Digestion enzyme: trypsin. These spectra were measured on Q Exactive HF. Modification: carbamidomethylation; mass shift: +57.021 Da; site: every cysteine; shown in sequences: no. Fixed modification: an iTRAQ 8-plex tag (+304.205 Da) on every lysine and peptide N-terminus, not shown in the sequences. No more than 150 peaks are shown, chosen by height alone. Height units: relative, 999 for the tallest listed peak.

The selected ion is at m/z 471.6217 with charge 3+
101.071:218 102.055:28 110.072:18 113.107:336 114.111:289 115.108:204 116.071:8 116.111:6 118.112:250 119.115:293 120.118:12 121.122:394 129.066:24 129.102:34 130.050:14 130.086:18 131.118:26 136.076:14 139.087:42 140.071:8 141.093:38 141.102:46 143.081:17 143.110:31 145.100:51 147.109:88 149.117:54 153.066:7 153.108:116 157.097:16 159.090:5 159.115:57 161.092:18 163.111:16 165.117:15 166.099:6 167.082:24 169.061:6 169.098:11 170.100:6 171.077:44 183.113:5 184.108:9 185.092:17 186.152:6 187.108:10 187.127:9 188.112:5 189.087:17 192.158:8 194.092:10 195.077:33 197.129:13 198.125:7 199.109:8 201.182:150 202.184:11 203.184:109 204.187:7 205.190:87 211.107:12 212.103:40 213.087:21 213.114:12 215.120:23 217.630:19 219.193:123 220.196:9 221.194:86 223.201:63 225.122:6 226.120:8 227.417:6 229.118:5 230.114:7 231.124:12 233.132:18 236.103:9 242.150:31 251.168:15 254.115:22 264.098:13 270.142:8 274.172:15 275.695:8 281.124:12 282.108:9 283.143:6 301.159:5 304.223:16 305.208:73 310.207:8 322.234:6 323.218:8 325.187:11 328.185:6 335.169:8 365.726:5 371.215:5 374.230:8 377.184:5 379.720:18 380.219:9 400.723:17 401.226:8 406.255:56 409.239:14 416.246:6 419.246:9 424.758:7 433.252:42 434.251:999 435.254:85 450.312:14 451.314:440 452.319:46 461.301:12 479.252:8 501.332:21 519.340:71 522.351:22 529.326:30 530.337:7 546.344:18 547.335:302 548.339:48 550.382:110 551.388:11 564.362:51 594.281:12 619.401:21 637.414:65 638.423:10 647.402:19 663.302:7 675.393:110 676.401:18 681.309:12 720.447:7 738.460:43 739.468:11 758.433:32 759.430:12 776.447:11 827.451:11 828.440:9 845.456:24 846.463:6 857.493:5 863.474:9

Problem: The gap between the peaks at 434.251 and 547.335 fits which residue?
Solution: The peaks are 113.084 apart, matching leucine or isoleucine (L/I) with residue mass 113.084.

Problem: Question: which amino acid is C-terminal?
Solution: Lysine (K)

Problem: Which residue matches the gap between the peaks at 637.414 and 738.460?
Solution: The distance between the peaks is 101.046, which fits the residue mass of threonine (T), 101.048.

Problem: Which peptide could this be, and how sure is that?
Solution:
1. EIQTSVK | 99%

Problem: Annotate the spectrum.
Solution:
451.314 → y1
550.382 → y2
275.695 → y2^2
637.414 → y3
738.460 → y4
434.251 → b1
547.335 → b2
675.393 → b3
776.447 → b4
863.474 → b5
619.401 → y3-H2O
310.207 → y3-H2O^2
720.447 → y4-H2O
424.758 → y5-H2O^2
529.326 → b2-H2O
758.433 → b4-H2O
845.456 → b5-H2O
406.255 → a1
519.340 → a2
647.402 → a3
161.092 → internal TS-CO
169.098 → internal SV-H2O
171.077 → internal TS-H2O
187.108 → internal SV
189.087 → internal TS
212.103 → internal QT-H2O
230.114 → internal QT
242.150 → internal IQ
101.071 → Q immonium
102.055 → E immonium
305.208 → intact tag
113.107 → reporter ion
114.111 → reporter ion
115.108 → reporter ion
116.111 → reporter ion
118.112 → reporter ion
119.115 → reporter ion
120.118 → reporter ion
121.122 → reporter ion
435.254 → b1 iso1
452.319 → y1 iso1
548.339 → b2 iso1
551.388 → y2 iso1
638.423 → y3 iso1
676.401 → b3 iso1
739.468 → y4 iso1
759.430 → b4-H2O iso1
846.463 → b5-H2O iso1

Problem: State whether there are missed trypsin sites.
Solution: Zero.